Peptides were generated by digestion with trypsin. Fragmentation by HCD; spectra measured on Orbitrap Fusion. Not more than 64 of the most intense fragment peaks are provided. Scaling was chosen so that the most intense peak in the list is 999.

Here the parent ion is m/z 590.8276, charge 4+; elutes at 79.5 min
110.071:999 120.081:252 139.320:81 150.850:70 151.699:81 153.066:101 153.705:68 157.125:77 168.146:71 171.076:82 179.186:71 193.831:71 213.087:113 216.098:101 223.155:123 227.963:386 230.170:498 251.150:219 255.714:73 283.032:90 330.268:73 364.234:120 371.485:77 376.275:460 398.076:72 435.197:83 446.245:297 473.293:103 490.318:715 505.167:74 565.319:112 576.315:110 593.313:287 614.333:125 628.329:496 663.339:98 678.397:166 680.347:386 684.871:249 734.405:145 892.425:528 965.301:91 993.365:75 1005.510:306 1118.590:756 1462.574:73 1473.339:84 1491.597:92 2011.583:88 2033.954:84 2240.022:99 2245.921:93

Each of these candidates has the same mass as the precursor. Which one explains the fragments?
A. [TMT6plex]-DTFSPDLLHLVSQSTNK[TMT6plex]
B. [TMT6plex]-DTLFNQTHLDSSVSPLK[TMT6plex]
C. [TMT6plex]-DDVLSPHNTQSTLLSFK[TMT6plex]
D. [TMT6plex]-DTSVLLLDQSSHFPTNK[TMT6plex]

Final answer: A, [TMT6plex]-DTFSPDLLHLVSQSTNK[TMT6plex]. Looking at matched b and y ions, we get 12 for A, 2 for B, 1 for C and 3 for D.

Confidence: secure
Assigned peaks: 110.071: imm(H), 120.081: imm(F), 213.087: internal PD, 216.098: internal SQ, 223.155: internal LH-CO, 230.170: whole tag, 251.150: internal LH, 364.234: internal LLH, 376.275: y1, 446.245: b2, 473.293: y2-NH3, 490.318: y2, 565.319: a3, 576.315: internal PDLLH, 593.313: b3, 628.329: b9 2+, 678.397: y4, 680.347: b4, 684.871: b10 2+, 734.405: b11 2+, 892.425: b6, 1005.510: b7, 1118.590: b8